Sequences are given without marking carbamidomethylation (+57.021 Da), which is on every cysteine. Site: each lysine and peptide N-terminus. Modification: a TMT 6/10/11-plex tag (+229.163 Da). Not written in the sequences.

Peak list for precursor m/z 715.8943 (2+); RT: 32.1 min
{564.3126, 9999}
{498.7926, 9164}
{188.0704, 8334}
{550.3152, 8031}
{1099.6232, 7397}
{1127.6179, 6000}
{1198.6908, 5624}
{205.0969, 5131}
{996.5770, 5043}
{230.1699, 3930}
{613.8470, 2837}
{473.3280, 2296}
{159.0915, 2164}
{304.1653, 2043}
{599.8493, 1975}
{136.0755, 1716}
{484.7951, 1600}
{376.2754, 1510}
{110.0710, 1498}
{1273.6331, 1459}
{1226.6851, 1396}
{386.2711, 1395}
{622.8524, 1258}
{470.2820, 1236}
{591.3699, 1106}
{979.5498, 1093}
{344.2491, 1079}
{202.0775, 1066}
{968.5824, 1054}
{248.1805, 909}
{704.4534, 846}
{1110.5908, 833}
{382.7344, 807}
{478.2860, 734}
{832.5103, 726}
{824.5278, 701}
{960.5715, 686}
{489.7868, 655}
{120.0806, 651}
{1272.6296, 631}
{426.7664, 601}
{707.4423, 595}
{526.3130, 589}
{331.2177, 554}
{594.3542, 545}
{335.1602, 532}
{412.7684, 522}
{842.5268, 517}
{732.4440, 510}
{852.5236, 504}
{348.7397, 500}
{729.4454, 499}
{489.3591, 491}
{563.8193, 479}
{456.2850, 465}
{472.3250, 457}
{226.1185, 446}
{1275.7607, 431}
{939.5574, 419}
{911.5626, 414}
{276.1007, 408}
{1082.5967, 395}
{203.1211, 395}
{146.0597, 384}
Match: RPQIGASGMVW
Conf.: very high, 99%
PTMs: only the fixed ones; Precursor error: +2.6 ppm; Share of listed intensity explained: 61%; Backbone bonds with an ion: 6 of 10; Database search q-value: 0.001; Termini: one end was not made by the enzyme; Order not fixed by the main ion series: P2-A6
Peak annotations: 159.09 -> imm. W | 205.10 -> y1 | 226.12 -> PQ internal | 230.17 -> cleaved tag | 276.10 -> SGM internal | 304.17 -> y2 | 382.73 -> b5-NH3^2+ | 386.27 -> b1 | 426.77 -> b6^2+ | 470.28 -> b7^2+ | 489.79 -> b8-H2O^2+ | 498.79 -> b8^2+ | 564.31 -> b9^2+ | 594.35 -> b3-NH3 | 613.85 -> b10^2+ | 707.44 -> b4-NH3 | 824.53 -> a6 | 852.52 -> b6 | 911.56 -> a7 | 939.56 -> b7 | 968.58 -> a8 | 979.55 -> b8-NH3 | 996.58 -> b8 | 1099.62 -> a9 | 1110.59 -> b9-NH3 | 1127.62 -> b9 | 1198.69 -> a10 | 1226.69 -> b10

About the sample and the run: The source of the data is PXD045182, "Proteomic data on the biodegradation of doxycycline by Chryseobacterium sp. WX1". Organism(s): Chryseobacterium sp. P567. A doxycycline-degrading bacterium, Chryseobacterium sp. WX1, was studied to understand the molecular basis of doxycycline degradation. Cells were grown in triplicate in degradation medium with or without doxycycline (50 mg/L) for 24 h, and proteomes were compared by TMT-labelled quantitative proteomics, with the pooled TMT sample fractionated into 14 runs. Sample conditions: strain: WX1; material: cells; time: 24 h; medium: doxycycline degradation medium. Protease for the digest: trypsin. Which instrument and fragmentation? Orbitrap Exploris 480 and HCD.